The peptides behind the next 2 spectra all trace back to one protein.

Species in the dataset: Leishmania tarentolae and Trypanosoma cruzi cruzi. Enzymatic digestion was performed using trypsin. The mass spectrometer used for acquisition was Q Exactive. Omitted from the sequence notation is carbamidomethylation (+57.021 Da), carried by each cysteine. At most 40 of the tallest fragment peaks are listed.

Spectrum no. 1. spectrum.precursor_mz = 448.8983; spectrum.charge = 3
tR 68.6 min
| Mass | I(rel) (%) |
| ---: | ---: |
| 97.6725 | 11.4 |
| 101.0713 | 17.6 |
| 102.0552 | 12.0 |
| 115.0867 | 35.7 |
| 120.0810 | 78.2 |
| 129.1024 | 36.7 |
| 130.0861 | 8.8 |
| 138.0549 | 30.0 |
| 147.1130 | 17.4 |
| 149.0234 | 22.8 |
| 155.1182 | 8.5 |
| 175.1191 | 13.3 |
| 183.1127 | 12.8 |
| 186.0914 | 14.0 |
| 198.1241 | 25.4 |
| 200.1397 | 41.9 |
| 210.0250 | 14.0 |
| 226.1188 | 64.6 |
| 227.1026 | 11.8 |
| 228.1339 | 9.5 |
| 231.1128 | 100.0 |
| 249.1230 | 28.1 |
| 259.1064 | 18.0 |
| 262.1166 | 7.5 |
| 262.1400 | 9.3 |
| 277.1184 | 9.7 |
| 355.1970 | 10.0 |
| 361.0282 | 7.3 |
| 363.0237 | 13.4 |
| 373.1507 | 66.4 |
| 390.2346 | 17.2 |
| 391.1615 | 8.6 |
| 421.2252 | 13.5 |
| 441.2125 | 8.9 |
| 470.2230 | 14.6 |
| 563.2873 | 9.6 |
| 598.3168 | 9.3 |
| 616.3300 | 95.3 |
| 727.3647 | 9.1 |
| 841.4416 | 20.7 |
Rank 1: EFNLPQPEKDK
Estimated confidence: very high
Peak identities:
| m/z | ion |
|---|---|
| 147.1130 | y1 |
| 262.1400 | y2 |
| 390.2346 | y3 |
| 616.3300 | y5 |
| 841.4416 | y7 |
| 421.2252 | y7 2+ |
| 277.1184 | b2 |
| 391.1615 | b3 |
| 129.1024 | y1-H2O |
| 130.0861 | y1-NH3 |
| 598.3168 | y5-H2O |
| 727.3647 | y6-NH3 |
| 259.1064 | b2-H2O |
| 373.1507 | b3-H2O |
| 102.0552 | a1 |
| 249.1230 | a2 |
| 198.1241 | internal PQ-CO |
| 200.1397 | internal NL-CO |
| 226.1188 | internal PQ |
| 227.1026 | internal PE |
| 228.1339 | internal NL |
| 262.1166 | internal FN |
| 355.1970 | internal PEK |
| 470.2230 | internal PEKD |
| 101.0713 | Imm-Q |
| 120.0810 | Imm-F |

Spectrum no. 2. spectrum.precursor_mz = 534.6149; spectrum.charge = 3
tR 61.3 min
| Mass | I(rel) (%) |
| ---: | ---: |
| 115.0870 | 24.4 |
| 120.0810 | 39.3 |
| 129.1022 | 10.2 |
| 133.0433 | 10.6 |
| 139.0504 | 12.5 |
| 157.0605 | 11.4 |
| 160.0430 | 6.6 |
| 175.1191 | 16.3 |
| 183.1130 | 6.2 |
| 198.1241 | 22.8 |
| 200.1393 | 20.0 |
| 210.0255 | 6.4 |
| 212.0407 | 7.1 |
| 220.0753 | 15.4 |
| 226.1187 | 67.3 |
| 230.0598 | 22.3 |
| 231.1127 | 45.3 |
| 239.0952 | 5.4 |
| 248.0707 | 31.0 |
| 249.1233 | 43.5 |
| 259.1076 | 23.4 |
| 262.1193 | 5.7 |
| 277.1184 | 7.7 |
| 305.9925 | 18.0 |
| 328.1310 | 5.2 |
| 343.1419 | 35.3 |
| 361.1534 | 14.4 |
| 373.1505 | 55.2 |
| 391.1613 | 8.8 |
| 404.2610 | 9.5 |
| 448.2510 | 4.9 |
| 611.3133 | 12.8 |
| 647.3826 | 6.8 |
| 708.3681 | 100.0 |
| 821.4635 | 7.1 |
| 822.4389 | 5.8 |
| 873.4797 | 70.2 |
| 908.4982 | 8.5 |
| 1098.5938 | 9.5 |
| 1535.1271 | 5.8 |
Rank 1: EFNLPQPEKDKTR
Estimated confidence: very high
Peak identities:
| m/z | ion |
|---|---|
| 175.1191 | y1 |
| 404.2610 | y3 |
| 647.3826 | y5 |
| 873.4797 | y7 |
| 1098.5938 | y9 |
| 277.1184 | b2 |
| 391.1613 | b3 |
| 259.1076 | b2-H2O |
| 373.1505 | b3-H2O |
| 249.1233 | a2 |
| 120.0810 | Imm-F |
Apparently also in the isolation window: CSLPYATTR/2 at m/z 534.76, with b2 248.0707, b3 361.1534, y4 448.2510, y5 611.3133, y6 708.3681

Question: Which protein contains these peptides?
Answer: Uncharacterized protein (LtaPh_3637500, A0A640KV49, Leishmania tarentolae).

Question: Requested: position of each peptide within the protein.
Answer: EFNLPQPEKDK (141-151), EFNLPQPEKDKTR (141-153).

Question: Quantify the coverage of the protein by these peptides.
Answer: The covered part amounts to 13 of 198 residues (7%).